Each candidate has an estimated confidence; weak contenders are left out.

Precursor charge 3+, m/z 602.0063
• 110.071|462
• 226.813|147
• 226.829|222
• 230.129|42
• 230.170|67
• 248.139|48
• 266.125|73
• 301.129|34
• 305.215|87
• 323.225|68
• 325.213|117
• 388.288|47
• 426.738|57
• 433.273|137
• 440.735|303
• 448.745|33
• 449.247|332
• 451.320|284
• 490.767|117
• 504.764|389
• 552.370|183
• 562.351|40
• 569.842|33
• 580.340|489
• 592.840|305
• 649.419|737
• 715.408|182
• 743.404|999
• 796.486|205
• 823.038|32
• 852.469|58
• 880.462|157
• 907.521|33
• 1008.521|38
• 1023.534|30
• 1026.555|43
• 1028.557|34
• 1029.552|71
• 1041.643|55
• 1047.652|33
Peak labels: 451.320 -> y1 +K[TMTpro], 552.370 -> y2 +T, 649.419 -> y3 +P, 325.213 -> y3 2+, 796.486 -> y4 +F, 433.273 -> b2 +[TMTpro]-GA, 580.340 -> b3 +F, 743.404 -> b4 +Y, 880.462 -> b5 +H, 440.735 -> b5 2+, 1008.521 -> b6 +Q, 504.764 -> b6 2+, 907.521 -> y5-NH3, 715.408 -> a4, 852.469 -> a5, 266.125 -> internal HQ, 301.129 -> internal YH, 110.071 -> imm(H), 305.215 -> cleaved tag
Likeliest peptide: [TMTpro]-GAFYHQFPTK[TMTpro]
Match confidence: 0.99
Chemical formula: C74[13C]14H128N16[15N]4O20
Error: +0.3 ppm
Matched intensity: 73%
Bond coverage: 8 of 9
Protein match: Transcriptional regulator (Bd3675, Q6MH81)
Residues: 55-64
Organism: Bdellovibrio bacteriovorus
Precursor neutral mass: 1802.997 Da
Order not fixed by the main ion series: G1-A2

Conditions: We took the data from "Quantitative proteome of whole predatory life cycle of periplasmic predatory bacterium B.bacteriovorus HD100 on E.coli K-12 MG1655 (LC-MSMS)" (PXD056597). The sample material stems from Bdellovibrio bacteriovorus HD100. Conditions of this sample: strain: HD100 and K-12 MG1655; material: cell pellet; genotype: wild type; medium: Ca/HEPES buffer. The digest was prepared with trypsin. The data come from Orbitrap Fusion Lumos.